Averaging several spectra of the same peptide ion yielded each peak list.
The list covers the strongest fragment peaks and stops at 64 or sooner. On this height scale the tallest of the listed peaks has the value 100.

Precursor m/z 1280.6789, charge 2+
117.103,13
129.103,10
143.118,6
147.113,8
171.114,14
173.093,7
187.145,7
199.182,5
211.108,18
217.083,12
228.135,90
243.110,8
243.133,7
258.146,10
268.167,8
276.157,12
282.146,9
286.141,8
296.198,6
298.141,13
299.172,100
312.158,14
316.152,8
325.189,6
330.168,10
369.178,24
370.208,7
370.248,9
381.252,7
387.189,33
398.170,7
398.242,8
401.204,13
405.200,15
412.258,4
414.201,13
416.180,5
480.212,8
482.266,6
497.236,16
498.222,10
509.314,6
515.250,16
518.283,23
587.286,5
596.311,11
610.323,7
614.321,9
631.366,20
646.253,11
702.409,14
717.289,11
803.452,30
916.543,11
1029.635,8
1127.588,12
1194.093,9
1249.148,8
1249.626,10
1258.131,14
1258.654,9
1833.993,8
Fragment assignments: y1 (147.113), y2 (276.157), y3 (405.200), y4 (518.283), y5 (631.366), y6 (702.409), y7 (803.452), y8 (916.543), y9 (1029.635), y18 (1833.993), b2 (228.135), b3 (299.172), b4 (398.242), b6 (614.321), y1-H2O (129.103), y2-H2O (258.146), y3-H2O (387.189), b2-NH3 (211.108), b3-NH3 (282.146), b6-H2O (596.311), a4 (370.248), int. AV-CO (143.118), int. AV (171.114), int. TA (173.093), int. DT (217.083), int. NGA (243.110), int. LE (243.133), int. AVD (286.141), int. VDT-H2O (298.141), int. DTI-H2O (312.158), int. VDT (316.152), int. DTI (330.168), int. DTIA (401.204), int. QAVD (414.201)
Best hit: VQAVDTIAAGDTFNGALITALLEEK (0.99)
Modified residues: none
Calculated monoisotopic mass: 2559.3432 Da
Share of listed intensity explained: 70%
Bonds covered: 14 of 24
Organism: Escherichia coli

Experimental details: Sample organism: Escherichia coli. The peptide ions were fragmented by HCD.